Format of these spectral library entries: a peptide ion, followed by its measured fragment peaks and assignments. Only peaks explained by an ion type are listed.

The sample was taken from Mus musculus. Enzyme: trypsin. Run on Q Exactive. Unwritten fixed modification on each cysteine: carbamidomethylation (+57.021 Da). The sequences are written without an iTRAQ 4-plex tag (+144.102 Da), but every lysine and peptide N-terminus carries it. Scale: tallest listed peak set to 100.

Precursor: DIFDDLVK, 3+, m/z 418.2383
```
• 120.081 (66) = immonium F
• 145.109 (18) = whole tag
• 232.140 (3) = a1
• 260.136 (41) = b1
• 291.215 (100) = y1
• 345.226 (8) = a2
• 373.221 (29) = b2
• 390.283 (56) = y2
• 492.293 (9) = a3
• 503.366 (4) = y3
• 520.289 (12) = b3
• 635.316 (25) = b4
• 732.337 (2) = b5-H2O
• 750.343 (33) = b5
```
Posterior probability: 99%

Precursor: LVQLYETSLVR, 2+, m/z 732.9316
```
• 136.076 (30) = immonium Y
• 145.108 (78) = whole tag
• 175.119 (62) = y1
• 230.198 (41) = a1
• 257.160 (10) = y2-NH3
• 258.193 (100) = b1
• 329.266 (12) = a2
• 357.262 (58) = b2
• 457.325 (12) = a3
• 474.303 (9) = y4
• 485.320 (61) = b3
• 575.351 (31) = y5
• 598.405 (25) = b4
• 704.393 (23) = y6
• 867.457 (66) = y7
• 980.541 (60) = y8
• 1090.590 (21) = y9-H2O
• 1091.576 (27) = y9-NH3
• 1108.599 (78) = y9
• 1207.668 (79) = y10
```
Posterior probability: 99%

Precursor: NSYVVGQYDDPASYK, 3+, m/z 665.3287
```
• 136.076 (75) = immonium Y
• 141.102 (10) = internal-PA-CO
• 145.108 (29) = whole tag
• 158.092 (9) = internal-GQ-CO
• 169.097 (9) = internal-PA
• 186.087 (12) = internal-GQ
• 259.153 (10) = b1
• 291.215 (100) = y1
• 346.184 (8) = b2
• 454.278 (23) = y2
• 481.252 (16) = a3
• 491.236 (10) = b3-H2O
• 509.247 (47) = b3
• 541.310 (40) = y3
• 608.317 (67) = b4
• 612.347 (24) = y4
• 707.385 (27) = b5
• 709.401 (49) = y5
• 764.406 (19) = b6
• 892.463 (7) = b7
```
Posterior probability: 99%